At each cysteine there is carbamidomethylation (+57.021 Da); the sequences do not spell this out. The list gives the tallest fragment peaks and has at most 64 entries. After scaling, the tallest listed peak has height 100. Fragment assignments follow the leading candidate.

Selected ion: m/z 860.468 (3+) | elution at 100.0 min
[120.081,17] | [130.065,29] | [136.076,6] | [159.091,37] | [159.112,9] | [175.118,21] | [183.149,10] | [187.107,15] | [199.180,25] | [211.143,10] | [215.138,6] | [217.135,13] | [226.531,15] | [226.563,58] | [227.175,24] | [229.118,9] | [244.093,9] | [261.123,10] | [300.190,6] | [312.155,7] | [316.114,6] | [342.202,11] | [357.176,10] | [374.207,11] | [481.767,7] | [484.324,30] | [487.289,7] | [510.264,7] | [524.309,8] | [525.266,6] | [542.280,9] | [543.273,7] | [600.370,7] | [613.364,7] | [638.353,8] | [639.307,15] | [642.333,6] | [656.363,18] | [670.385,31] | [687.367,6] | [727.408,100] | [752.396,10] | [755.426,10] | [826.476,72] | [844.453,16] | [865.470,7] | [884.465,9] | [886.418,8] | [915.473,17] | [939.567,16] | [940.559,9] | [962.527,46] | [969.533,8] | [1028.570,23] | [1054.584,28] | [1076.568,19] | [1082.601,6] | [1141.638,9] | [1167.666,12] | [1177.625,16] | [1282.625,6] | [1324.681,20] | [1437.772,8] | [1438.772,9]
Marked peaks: y(1) (175.118) | y(4) (484.324) | y(5) (613.364) | y(6) (670.385) | y(7) (727.408) | y(8) (826.476) | y(9) (939.567) | y(10) (1054.584) | y(11) (1167.666) | y(18)++ (962.527) | b(2) (187.107) | b(3) (300.190) | b(5) (543.273) | b(6) (656.363) | b(7) (755.426) | b(8) (884.465) | b(5)-H2O (525.266) | b(6)-H2O (638.353) | b(12)-NH3 (1282.625) | a(2) (159.112) | int PL-CO (183.149) | int LL-CO (199.180) | int PL (211.143) | int LL (227.175) | int ID (229.118) | int DQ (244.093) | int LVE (342.202) | int IDQ (357.176)
Possible peptides: {"SVIDQLVETNAELLDIVGGEPLVR": "fairly confident"}
Modifications: none; Chemical formula: C113H191N29O39; Calculated monoisotopic mass: 2578.3854 Da; Measured neutral mass: 2578.382 Da; Residues the ladder does not order: S1-V2, D4-Q5, T9-L13, P21-V23

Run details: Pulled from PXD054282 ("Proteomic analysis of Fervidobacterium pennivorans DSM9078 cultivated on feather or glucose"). Sample species: Fervidobacterium pennivorans DSM 9078. Sample details: strain: DSM 9078; genome: CP003260. Proteins were proteolysed with trypsin. Note that the instrument was Orbitrap Exploris 480.